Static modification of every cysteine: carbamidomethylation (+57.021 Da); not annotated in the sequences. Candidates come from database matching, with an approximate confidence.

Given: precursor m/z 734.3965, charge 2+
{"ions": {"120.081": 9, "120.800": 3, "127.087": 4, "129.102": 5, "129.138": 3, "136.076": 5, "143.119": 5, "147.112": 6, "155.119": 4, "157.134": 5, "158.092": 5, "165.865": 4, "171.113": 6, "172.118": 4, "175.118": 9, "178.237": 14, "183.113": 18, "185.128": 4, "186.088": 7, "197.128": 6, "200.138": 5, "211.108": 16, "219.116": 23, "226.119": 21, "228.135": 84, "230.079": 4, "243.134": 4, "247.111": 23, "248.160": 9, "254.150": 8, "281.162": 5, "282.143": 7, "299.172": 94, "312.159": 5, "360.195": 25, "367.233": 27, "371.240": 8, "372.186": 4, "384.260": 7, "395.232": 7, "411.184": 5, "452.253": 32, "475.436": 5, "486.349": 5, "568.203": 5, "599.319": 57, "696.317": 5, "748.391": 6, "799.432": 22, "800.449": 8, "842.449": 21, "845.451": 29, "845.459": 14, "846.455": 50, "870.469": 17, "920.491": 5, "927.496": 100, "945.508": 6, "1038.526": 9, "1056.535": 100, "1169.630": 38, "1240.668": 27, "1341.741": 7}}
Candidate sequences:
1) LNALEGATVFGFTK	99%
Modified residues: none; Mass error: +1.0 ppm; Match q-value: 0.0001; Protein: Cathepsin O-like (LOC113500022, A0A7E5W781); Position in protein: 77-90; Organism: Trichoplusia ni; Neutral mass: 1466.778 Da
Interpreted peaks: 927.496 y9, 1056.535 y10, 299.172 b3, 228.135 b2, 599.319 y5, 1169.630 y11, 452.253 y4, 1240.668 y12, 799.432 y7, 870.469 y8, 211.108 b2-NH3, 248.160 y2, 120.081 immonium F, 1038.526 y10-H2O, 186.088 internal NA, 395.232 y3, 282.143 b3-NH3, 147.112 y1, 281.162 b3-H2O, 157.134 internal AL-CO, 129.102 y1-H2O, 158.092 internal NA-CO, 200.138 a2, 243.134 internal LE, 185.128 internal AL

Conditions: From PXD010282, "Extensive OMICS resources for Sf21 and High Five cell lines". Species in the dataset: Spodoptera frugiperda and Trichoplusia ni. Sample details: strain: High Five; material: cells; extract: tryptic peptides, high pH reversed-phase prefractionated; method: MaxQuant Andromeda peak list, HCD FTMS. Digestion of the proteins employed trypsin. These are deconvoluted peaks, so an ion of higher charge, the precursor included, can appear at its 1+ m/z.